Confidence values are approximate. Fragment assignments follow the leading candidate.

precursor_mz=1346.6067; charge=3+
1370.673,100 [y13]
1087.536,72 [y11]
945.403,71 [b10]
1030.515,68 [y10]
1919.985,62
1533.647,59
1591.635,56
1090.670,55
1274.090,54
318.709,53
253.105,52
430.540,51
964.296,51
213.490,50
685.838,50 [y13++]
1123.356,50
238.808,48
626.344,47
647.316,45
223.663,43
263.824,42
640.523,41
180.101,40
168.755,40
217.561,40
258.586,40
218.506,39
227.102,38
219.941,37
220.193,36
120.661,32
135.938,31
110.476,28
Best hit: HSSFADTGAAPSALS[Phospho]PES[Phospho]PVLATSPEPWGPSLSASPESR - 0.15; HSSFADTGAAPS[Phospho]ALS[Phospho]PESPVLATSPEPWGPSLSASPESR - 0.15; HSSFADTGAAPSALS[Phospho]PESPVLATS[Phospho]PEPWGPSLSASPESR - 0.15; HSSFADTGAAPS[Phospho]ALSPES[Phospho]PVLATSPEPWGPSLSASPESR - 0.05
Positional isomers that this scan does not fully resolve.
Precursor neutral mass: 4036.798 Da

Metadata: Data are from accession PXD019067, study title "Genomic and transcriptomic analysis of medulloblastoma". Organism(s): Mus musculus. Primary cerebellar neural progenitor cells, trypsin digestion, phosphopeptide analysis; nano-LC (EASY-nLC 1200, PepMap C18, 260 min gradient) on Orbitrap Fusion Lumos, data-dependent HCD MS/MS, label-free; PEAKS Studio 8.5. Experimental condition: material: cerebellar neural progenitor cells (primary culture); extract: phosphopeptides. The protein sample was treated with trypsin for digestion.